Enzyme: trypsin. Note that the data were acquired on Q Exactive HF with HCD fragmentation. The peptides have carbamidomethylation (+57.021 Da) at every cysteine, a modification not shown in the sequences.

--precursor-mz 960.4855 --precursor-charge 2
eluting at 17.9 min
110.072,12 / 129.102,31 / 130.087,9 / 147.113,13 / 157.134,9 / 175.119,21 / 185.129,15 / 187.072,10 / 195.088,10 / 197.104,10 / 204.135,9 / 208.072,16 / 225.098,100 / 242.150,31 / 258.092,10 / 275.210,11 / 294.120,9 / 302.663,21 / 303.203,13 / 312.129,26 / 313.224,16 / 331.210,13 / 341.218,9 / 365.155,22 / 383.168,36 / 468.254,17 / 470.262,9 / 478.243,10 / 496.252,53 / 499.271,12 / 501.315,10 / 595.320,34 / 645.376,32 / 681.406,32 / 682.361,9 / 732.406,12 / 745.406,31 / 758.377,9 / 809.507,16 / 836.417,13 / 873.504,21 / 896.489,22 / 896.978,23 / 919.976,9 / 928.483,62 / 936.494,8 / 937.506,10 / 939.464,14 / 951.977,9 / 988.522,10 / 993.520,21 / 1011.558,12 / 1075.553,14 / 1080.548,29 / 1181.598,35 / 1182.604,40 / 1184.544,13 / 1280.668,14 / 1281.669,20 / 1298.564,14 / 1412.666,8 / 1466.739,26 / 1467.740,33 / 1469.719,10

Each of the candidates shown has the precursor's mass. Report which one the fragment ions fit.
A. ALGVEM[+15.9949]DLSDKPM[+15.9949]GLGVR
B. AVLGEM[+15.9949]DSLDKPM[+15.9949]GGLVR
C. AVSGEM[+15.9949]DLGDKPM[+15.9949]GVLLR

A fits best. Ion matches (b and y): 11 for A, 7 for B and 1 for C.

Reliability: 99%
Fragment annotation: 157.134 -> a2; 175.119 -> y1; 185.129 -> b2; 242.150 -> b3; 313.224 -> a4; 331.210 -> y3; 341.218 -> b4; 470.262 -> b5; 501.315 -> y5; 681.406 -> y7-CH4SO; 745.406 -> y7; 873.504 -> y8; 928.483 -> precursor-CH4SO++; 951.977 -> precursor-NH3++; 988.522 -> y9; 1011.558 -> y10-CH4SO; 1075.553 -> y10; 1412.666 -> b14-CH4SO
Apparently also in the isolation window: SHSAIVSGDGSGENIGEVTSGGFSPCLKK (3+), giving 147.113 -> y1; 225.098 -> b2; 275.210 -> y2; 312.129 -> b3; 383.168 -> b4; 496.252 -> b5; 595.320 -> b6; 645.376 -> y5; 732.406 -> y6; 936.494 -> y8; 993.520 -> y9; 1080.548 -> y10; 1181.598 -> y11; 1280.668 -> y12; 1298.564 -> b14; 1466.739 -> y14